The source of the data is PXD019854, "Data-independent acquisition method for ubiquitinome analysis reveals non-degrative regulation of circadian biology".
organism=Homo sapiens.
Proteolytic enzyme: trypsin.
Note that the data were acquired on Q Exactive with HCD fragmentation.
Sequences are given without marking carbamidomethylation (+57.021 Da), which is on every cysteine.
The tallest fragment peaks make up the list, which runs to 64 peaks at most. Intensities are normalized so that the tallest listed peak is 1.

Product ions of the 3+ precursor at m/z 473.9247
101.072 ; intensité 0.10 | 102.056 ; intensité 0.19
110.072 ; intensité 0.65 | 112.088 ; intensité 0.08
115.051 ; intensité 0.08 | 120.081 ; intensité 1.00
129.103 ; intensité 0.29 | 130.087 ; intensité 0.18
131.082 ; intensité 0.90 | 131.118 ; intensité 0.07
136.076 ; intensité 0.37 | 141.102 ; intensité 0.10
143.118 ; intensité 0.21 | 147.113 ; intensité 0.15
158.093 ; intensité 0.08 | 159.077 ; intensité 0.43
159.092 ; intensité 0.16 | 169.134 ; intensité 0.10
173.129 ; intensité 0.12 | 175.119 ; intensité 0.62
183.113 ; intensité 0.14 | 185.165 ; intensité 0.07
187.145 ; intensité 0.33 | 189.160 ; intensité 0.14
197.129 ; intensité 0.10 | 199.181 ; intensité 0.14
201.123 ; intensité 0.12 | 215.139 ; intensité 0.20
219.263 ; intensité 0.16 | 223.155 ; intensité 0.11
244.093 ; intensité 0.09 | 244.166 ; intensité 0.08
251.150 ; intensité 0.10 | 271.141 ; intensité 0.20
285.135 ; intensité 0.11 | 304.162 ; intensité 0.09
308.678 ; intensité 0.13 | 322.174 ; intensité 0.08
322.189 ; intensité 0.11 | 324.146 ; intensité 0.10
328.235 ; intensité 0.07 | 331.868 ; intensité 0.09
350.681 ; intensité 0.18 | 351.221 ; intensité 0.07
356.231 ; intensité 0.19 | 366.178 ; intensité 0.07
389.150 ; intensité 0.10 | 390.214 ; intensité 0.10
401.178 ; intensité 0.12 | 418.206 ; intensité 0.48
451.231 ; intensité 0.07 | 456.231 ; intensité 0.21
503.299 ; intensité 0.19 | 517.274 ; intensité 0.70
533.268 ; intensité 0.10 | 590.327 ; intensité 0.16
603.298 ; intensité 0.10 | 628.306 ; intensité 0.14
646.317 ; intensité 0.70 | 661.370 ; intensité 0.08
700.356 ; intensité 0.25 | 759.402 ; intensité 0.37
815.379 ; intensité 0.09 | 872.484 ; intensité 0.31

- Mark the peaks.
  - y(1) +R, 175.119
- y(2) +E, 304.162
- y(3) +N, 418.206
- y(4) +V, 517.274
- y(5) +E, 646.317
- y(6) +L, 759.402
- y(7) +L, 872.484
- b(2) +SA, 159.077
- b(5) +FK[GG]L, 661.370
- y(1)-NH3, 158.093
- y(3)-NH3, 401.178
- y(5)-H2O, 628.306
- a(2), 131.082
- internal-NE, 244.093
- internal-K[GG]L-CO, 328.235
- internal-K[GG]L, 356.231
- internal-FK[GG], 390.214
- internal-FK[GG]L, 503.299
- imm(E), 102.056
- imm(R-NH3), 112.088
- imm(F), 120.081

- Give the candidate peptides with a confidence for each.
  SAFK[GG]LLEVNER
Match confidence: 99%
Lower-ranked matches: none
Probable co-eluting peptide: VAWHIDPFGHSR [z=3] - y(4) 456.231, y(5) 603.298, y(6) 700.356, y(7) 815.379